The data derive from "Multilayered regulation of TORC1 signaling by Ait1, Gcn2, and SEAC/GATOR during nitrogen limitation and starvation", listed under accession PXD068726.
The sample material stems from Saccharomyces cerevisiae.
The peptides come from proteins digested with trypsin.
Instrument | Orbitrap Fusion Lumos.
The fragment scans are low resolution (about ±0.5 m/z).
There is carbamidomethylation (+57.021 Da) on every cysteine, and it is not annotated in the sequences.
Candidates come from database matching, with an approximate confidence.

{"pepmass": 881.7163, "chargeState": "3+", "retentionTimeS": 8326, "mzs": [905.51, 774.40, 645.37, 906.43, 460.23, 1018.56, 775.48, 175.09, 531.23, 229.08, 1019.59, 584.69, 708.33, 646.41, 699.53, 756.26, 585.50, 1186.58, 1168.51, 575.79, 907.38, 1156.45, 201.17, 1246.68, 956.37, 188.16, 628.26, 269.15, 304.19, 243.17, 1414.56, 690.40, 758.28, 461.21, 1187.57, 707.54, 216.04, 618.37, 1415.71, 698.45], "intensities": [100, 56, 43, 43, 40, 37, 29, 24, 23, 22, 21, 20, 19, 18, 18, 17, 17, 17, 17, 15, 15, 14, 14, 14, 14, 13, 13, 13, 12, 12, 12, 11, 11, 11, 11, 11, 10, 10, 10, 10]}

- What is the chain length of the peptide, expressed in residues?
  The peptide is 22 residues long.

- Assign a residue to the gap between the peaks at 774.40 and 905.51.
  A gap of 131.11 fits methionine (M), residue mass 131.04.

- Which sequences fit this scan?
  EEDDRLS[Phospho]EDDLDLLMENAGVER
Reliability: confident, 99%

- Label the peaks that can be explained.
  y8 (905.51) | y7 (774.40) | y6 (645.37) | y8 isotope (906.43) | y4 (460.23) | y9 (1018.56) | y7 isotope (775.48) | y1 (175.09) | y5 (531.23) | y9 isotope (1019.59) | y6 isotope (646.41) | b11++ (699.53) | y11 (1246.68) | b8-H3PO4 (956.37) | b5-NH3 or y6-NH3 (628.26) | y2 (304.19) | b12-H3PO4 (1414.56) | b11-H2O++ (690.40) | b6 (758.28) | y4 isotope (461.21) | b12-H3PO4 isotope (1415.71)

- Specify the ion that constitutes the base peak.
  Ion y8 is the peak at m/z 905.51: the last 8 residues (MENAGVER), charge 1+.

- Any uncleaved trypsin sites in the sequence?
  Missed after R5; count 1.